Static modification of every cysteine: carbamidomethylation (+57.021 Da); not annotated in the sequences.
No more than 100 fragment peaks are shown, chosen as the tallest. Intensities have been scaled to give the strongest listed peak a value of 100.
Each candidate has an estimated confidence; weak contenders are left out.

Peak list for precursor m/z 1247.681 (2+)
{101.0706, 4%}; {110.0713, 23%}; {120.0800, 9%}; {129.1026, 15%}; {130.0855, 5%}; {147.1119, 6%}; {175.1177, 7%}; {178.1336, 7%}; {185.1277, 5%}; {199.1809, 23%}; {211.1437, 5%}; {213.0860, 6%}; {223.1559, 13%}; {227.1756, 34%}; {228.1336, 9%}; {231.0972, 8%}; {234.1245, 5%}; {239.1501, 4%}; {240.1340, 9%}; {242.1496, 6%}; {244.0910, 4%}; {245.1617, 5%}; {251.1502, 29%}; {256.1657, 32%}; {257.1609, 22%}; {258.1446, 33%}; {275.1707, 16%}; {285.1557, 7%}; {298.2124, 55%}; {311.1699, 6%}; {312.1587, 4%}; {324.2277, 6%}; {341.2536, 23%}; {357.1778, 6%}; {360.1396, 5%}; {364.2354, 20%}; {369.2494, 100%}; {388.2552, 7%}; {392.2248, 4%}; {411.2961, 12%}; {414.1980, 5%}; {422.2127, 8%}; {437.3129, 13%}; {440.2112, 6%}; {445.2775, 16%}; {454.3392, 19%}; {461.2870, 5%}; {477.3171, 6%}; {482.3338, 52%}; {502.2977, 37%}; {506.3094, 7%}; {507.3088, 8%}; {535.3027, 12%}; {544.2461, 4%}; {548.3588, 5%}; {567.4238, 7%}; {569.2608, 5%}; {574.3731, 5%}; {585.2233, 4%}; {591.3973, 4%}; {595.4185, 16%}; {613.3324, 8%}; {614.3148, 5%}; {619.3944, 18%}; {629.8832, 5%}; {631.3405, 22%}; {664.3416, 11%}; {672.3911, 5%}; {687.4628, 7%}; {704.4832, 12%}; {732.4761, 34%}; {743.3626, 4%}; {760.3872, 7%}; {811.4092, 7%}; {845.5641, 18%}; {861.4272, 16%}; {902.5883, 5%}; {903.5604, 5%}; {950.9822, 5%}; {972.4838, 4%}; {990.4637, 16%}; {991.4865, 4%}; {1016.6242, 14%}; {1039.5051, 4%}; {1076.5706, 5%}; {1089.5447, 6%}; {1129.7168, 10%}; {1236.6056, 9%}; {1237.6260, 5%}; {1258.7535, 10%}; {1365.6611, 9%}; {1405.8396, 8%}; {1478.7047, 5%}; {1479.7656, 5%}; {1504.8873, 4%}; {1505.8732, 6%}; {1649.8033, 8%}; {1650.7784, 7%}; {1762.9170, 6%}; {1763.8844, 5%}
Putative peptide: ILAAILHLGNIEFVETEEGGLQK
Posterior probability: 0.99
Alternatives: nothing close
Elemental formula: C113H184N28O35
Intensity explained: 77%
Backbone bonds with an ion: 21 of 22
Matched peaks: b4 at 369.2494; b3 at 298.2124; b5 at 482.3338; y5 at 502.2977; b7 at 732.4761; b2 at 227.1756; y2-17 at 258.1446; int(LAA) at 256.1657; int(LH) at 251.1502; immonium H at 110.0713; a2 at 199.1809; a4 at 341.2536; y6 at 631.3405; y2-18 at 257.1609; int(ILH) at 364.2354; a5 at 454.3392; b8 at 845.5641; y8 at 861.4272; y9 at 990.4637; y2 at 275.1707; b6 at 595.4185; y4 at 445.2775; y1-18 at 129.1026; b10 at 1016.6242; int(LH-28) at 223.1559; a7 at 704.4832; b11 at 1129.7168; b12 at 1258.7535; immonium F at 120.0800; y12 at 1365.6611; y11 at 1236.6056; int(NI) at 228.1336; int(HLGN) at 422.2127; y15 at 1649.8033; y6-18 at 613.3324; int(ET) at 231.0972; y7 at 760.3872; int(LGN) at 285.1557; a6 at 567.4238; y3 at 388.2552; int(ET-18) at 213.0860; y1 at 147.1119; int(ILHL) at 477.3171; y10 at 1089.5447; int(LQ) at 242.1496; int(NIE) at 357.1778; y1-17 at 130.0855; b12^2 at 629.8832; int(LA) at 185.1277; y6-17 at 614.3148; b9 at 902.5883; int(ETE) at 360.1396; int(GNIE) at 414.1980; y7-17 at 743.3626; int(EGG) at 244.0910; immonium Q at 101.0706; b14 at 1504.8873

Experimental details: Experimental condition: run type: standard. Fragmentation mode: HCD. Origin: chemical peptide synthesis.